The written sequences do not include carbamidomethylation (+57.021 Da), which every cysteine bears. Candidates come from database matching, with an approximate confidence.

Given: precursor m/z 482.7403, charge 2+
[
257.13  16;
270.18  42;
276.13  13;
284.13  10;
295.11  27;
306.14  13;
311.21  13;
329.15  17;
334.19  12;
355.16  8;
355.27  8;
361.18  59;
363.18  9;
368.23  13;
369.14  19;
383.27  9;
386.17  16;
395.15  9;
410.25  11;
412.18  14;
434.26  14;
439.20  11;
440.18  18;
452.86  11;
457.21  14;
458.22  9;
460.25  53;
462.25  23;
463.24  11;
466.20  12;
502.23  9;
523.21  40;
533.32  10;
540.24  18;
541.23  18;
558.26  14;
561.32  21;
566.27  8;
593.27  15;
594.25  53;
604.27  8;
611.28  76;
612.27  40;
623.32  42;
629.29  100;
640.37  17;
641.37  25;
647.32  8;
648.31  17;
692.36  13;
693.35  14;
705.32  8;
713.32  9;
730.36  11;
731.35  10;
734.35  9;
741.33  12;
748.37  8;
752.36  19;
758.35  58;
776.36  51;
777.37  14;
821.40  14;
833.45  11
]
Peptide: QQEATAFVA (very strong)
Modified residues: none; Molecular formula: C42H65N11O15; Explained intensity: 39%; Protein's organism: Myxococcus xanthus
Assigned peaks: {"b6": 629.29, "b6-H2O": 611.28, "b7-H2O": 758.35, "b7": 776.36, "b6-NH3": 612.27, "y6-H2O": 561.32, "b3-NH3": 369.14, "b5-NH3": 541.23, "b4-NH3": 440.18, "b5-H2O": 540.24, "int(QEA)": 329.15, "b2": 257.13, "b3": 386.17, "b5": 558.26, "b4": 457.21, "b4-H2O": 439.20}

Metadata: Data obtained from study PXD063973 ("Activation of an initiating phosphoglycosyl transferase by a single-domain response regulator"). Taxon: Myxococcus xanthus DK 1622. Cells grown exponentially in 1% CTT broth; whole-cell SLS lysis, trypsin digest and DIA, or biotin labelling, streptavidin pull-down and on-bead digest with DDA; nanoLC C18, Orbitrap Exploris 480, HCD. Cleavage enzyme: trypsin. Instrument: Orbitrap Exploris 480; fragmentation: HCD.